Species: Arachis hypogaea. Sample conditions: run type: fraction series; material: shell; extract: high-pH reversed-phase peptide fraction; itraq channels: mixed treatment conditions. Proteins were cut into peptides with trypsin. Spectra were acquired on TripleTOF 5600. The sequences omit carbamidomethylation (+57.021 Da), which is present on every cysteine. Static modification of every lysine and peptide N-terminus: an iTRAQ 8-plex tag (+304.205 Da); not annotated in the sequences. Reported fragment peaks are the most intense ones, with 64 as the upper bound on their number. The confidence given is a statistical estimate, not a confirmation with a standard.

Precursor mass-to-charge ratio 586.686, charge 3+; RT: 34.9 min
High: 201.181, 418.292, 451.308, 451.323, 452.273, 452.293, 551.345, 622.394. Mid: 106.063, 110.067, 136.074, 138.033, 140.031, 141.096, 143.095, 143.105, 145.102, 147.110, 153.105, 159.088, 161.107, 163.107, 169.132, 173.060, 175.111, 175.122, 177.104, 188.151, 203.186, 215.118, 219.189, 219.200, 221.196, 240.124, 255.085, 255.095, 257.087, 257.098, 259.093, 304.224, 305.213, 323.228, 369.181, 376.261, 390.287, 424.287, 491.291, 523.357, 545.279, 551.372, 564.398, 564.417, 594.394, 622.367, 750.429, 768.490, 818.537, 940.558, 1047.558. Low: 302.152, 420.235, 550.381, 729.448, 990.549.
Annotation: 305.213 is whole tag, 424.287 is a1, 451.323 is y1, 452.273 is b1, 523.357 is a2, 551.345 is b2, 564.398 is y2, 594.394 is a3, 622.394 is b3, 768.490 is y4, 940.558 is y6, 990.549 is b7, 1047.558 is b8
Likeliest peptide: FVAPVGDGFLK [very strong, 99%]
Chemical formula: C70[13C]14H132N18[15N]2O20; Theoretical neutral mass: 1757.0337 Da; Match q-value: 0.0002; Residues the ladder does not order: P4-V5, G6-D7